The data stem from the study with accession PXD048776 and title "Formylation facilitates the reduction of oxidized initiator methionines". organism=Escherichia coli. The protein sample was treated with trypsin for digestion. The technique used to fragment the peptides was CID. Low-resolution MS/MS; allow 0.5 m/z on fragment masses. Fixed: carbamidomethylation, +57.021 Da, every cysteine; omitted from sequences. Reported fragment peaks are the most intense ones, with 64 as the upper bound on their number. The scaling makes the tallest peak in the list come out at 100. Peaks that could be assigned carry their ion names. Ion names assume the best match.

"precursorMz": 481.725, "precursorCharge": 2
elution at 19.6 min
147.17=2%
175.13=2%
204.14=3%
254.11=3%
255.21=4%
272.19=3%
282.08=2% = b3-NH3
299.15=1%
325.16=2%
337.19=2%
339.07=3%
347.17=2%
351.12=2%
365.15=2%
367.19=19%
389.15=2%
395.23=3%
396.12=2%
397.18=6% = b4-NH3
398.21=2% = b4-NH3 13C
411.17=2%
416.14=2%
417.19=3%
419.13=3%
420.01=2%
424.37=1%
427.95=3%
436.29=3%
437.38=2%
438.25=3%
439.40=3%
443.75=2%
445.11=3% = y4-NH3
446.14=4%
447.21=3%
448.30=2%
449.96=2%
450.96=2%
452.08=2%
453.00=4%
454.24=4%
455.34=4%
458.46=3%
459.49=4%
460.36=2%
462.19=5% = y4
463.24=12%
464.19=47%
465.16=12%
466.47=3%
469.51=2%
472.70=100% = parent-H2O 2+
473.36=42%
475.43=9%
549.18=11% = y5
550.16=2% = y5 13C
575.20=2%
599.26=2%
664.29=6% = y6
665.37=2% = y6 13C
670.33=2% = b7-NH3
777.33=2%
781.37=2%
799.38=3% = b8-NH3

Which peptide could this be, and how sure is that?
1) QGLDSDAEK [near certain]

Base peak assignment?
Identity of m/z 472.70: parent-H2O 2+ - the whole peptide after loss of water.

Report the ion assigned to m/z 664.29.
The peak at m/z 664.29 belongs to y6, i.e. the last 6 residues (DSDAEK), charge 1+.

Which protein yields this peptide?
Thiol:disulfide interchange protein DsbC (dsbC, P0AEG7), residues 146 to 154.